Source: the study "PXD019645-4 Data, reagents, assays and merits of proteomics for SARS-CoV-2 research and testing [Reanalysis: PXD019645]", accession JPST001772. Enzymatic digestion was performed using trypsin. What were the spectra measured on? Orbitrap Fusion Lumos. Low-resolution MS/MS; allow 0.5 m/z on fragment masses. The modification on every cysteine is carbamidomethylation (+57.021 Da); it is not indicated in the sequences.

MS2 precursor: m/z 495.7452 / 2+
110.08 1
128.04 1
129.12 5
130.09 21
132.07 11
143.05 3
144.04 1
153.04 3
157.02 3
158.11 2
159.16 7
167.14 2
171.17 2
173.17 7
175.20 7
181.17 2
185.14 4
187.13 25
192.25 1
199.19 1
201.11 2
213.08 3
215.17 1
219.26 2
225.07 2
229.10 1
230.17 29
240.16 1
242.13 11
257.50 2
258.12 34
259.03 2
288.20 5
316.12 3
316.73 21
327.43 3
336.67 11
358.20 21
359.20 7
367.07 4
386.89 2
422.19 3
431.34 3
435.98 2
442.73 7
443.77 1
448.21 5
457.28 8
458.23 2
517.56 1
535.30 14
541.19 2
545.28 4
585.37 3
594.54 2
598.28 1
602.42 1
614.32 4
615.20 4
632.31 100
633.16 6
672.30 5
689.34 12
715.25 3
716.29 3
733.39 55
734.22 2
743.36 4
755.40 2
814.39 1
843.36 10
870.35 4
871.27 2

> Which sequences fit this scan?
AWTPSCLR, near certain

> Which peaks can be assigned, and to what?
y5 = 632.31, y6 = 733.39, b2 = 258.12, a2 = 230.17, y6-H2O(2+) = 358.20, y5(2+) = 316.73, y4 = 535.30, b3 = 359.20, y1 = 175.20, immonium W = 159.16, y5+i = 633.16, y3 = 448.21, y2 = 288.20, y5-H2O = 614.32, y1-H2O = 157.02, y6+i = 734.22